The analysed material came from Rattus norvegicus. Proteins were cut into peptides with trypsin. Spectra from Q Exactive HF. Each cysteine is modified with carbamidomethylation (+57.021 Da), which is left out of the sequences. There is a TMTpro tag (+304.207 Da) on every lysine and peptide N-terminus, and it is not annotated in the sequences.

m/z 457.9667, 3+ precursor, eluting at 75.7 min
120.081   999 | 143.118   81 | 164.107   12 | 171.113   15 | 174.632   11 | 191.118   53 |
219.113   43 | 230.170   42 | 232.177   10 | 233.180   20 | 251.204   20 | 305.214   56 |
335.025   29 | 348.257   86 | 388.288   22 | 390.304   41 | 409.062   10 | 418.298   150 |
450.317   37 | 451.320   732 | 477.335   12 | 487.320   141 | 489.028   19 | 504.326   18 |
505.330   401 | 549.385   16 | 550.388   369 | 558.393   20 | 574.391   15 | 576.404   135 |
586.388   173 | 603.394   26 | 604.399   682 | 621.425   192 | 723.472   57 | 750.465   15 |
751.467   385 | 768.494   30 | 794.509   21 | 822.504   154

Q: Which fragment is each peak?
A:
  451.320 y1
  550.388 y2
  621.425 y3
  768.494 y4
  418.298 b1
  505.330 b2
  604.399 b3
  751.467 b4
  822.504 b5
  487.320 b2-H2O
  586.388 b3-H2O
  390.304 a1
  477.335 a2
  576.404 a3
  723.472 a4
  794.509 a5
  143.118 int AV-CO
  171.113 int AV
  191.118 int FA-CO
  219.113 int FA
  120.081 immonium F
  305.214 tag ion

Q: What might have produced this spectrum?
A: ISVFAVK (almost certain, 99%)

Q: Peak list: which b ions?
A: b1, b2, b3, b4 and b5.

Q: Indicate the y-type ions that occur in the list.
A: y1, y2, y3 and y4.